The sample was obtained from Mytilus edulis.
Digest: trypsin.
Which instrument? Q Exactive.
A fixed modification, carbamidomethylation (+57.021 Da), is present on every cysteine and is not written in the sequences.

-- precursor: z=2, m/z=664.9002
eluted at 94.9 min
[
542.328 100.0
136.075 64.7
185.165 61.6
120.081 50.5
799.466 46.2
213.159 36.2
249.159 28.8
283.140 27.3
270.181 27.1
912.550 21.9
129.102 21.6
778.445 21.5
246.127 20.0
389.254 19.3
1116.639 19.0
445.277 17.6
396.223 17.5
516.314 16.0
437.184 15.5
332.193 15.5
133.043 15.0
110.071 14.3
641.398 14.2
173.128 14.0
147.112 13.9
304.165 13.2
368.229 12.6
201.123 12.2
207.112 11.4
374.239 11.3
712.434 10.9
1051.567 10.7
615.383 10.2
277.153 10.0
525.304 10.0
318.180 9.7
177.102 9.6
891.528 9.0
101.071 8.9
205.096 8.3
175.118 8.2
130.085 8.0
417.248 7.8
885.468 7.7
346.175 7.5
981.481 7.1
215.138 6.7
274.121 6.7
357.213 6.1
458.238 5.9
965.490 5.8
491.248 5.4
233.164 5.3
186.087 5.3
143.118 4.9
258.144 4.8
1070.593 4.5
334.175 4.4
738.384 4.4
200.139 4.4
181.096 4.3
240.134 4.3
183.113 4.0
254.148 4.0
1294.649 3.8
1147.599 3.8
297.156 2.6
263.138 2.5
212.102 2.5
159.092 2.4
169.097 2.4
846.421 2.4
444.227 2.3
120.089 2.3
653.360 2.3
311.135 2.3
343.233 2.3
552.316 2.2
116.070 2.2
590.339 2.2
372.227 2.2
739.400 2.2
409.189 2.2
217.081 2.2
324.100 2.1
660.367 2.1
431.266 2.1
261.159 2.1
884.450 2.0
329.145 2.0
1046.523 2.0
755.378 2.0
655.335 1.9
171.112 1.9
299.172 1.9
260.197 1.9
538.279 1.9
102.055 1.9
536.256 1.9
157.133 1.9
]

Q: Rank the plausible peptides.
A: LVGFISAVPANIK
Est. probability: 99%

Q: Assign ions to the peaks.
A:
120.08	imm(F)
129.10	y1-H2O
130.09	y1-NH3
143.12	int(AV-CO)
147.11	y1
169.10	int(PA)
171.11	int(AV)
173.13	int(IS-CO)
177.10	int(GF-CO)
183.11	int(IS-H2O)
185.17	a2
186.09	int(AN)
201.12	int(IS)
205.10	int(GF)
213.16	b2
233.16	int(FI-CO)
240.13	int(SAV-H2O)
258.14	int(SAV)
260.20	y2
261.16	int(FI)
270.18	b3
283.14	int(PAN)
299.17	int(ANI)
304.17	int(VGF)
318.18	int(GFI)
357.21	y3-NH3
374.24	y3
389.25	a4
396.22	int(PANI)
417.25	b4
445.28	y4
525.30	y5-NH3
542.33	y5
641.40	y6
712.43	y7
799.47	y8
912.55	y9
1116.64	y11

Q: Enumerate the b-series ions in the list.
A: b2, b3 and b4.